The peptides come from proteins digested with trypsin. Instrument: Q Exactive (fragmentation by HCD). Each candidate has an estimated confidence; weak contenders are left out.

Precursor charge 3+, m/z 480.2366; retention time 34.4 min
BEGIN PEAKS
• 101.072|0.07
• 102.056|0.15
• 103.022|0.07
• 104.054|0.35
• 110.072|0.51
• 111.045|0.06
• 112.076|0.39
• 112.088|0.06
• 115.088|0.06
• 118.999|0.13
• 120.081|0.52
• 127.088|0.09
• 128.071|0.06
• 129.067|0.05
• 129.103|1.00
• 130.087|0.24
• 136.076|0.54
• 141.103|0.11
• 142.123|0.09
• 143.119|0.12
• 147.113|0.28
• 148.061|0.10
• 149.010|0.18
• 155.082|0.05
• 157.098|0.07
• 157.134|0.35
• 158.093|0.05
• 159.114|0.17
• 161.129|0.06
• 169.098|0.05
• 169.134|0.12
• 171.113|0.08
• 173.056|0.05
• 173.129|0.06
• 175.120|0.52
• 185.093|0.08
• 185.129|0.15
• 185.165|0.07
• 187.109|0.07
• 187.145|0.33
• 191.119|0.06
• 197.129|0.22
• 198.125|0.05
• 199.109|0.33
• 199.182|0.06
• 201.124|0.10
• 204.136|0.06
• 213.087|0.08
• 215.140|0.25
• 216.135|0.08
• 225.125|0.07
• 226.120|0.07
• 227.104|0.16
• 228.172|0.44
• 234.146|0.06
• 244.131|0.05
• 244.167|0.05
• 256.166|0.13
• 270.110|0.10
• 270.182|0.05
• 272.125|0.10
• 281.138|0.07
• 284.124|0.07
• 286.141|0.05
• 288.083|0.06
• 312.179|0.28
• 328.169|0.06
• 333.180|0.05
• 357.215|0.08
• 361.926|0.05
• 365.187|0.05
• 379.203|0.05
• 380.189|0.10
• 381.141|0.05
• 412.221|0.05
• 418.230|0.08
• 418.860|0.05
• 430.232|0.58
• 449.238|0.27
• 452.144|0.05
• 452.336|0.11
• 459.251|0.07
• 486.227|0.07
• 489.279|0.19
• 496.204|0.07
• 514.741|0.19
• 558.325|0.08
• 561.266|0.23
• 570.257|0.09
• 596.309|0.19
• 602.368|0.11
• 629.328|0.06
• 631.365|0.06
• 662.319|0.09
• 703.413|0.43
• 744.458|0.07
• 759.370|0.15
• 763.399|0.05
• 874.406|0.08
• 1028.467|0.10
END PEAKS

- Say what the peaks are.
  102.056 = imm(E), 110.072 = imm(H), 112.088 = imm(R-17), 120.081 = imm(F), 136.076 = imm(Y), 157.134 = a2, 158.093 = y1-17, 175.120 = y1, 185.129 = b2, 225.125 = y3^2+, 270.110 = internal GPD, 284.124 = internal PEG, 312.179 = y2, 380.189 = y5^2+, 418.860 = y10^3+, 449.238 = y3, 486.227 = y7^2+, 496.204 = internal PEGPD, 514.741 = y8^2+, 570.257 = y9-18^2+, 596.309 = y4, 662.319 = b7-18, 759.370 = y5, 874.406 = y6, 1028.467 = y8

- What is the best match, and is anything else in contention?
  LAPEGPDYFHHR
Confidence in the match: 99%